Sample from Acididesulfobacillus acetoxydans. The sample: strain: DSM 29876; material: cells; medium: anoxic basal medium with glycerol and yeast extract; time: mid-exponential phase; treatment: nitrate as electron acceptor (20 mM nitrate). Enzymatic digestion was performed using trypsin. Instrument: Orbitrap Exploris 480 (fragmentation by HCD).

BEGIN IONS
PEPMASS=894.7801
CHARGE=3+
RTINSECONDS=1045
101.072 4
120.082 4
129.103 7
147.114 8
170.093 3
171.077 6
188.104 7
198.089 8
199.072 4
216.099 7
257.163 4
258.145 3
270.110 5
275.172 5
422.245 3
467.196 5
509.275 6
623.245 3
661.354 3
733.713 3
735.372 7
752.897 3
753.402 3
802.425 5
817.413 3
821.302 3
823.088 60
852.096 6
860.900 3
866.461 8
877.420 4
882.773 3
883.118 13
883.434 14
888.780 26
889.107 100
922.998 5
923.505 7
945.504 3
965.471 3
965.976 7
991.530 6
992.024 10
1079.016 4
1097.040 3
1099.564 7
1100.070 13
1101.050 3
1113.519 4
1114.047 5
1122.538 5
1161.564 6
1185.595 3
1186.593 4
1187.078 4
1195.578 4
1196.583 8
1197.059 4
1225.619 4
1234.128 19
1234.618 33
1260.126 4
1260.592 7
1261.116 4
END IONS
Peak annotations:
mz,ion
147.114,y1 +K
275.172,y2 +Q
422.245,y3 +F
509.275,y4 +S
735.372,y6 +PE
945.504,y8 +PI
752.897,y13²⁺
802.425,y14²⁺ +V
866.461,y15²⁺ +Q
922.998,y16²⁺ +L
991.530,y17²⁺ +H
1099.564,y19²⁺ +SE
1185.595,y21²⁺ +GD
1234.128,y22²⁺ +P
823.088,y22³⁺
852.096,y23³⁺ +S
216.099,b2 +QS
129.103,y1-H2O
257.163,y2-H2O
258.145,y2-NH3
1225.619,y22-NH3²⁺
198.089,b2-H2O
199.072,b2-NH3
467.196,b5-H2O
821.302,b8-NH3
860.900,b16-NH3²⁺
965.471,b18-H2O²⁺
965.976,b18-NH3²⁺
1079.016,b20-NH3²⁺
1122.538,b21-NH3²⁺
1195.578,b22-H2O²⁺
101.072,a1
188.104,a2
888.780,p-H2O³⁺
889.107,p-NH3³⁺
270.110,internal PGD
623.245,internal PGDSEH
120.082,immonium F
753.402,y13²⁺ 13C
923.505,y16²⁺ 13C
992.024,y17²⁺ 13C
1100.070,y19²⁺ 13C
Interpretation: QSPGDSEHLQVSQTSRPIPESFQK (0.99)
Modifications: none; Bonds covered: 15 of 23; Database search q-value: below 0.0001; Protein: Arginine utilization regulatory protein RocR (DEACI_1137, A0A8S0WMF0); Protein positions: 153-176; Organism: Acididesulfobacillus acetoxydans; Observed mass: 2681.318 Da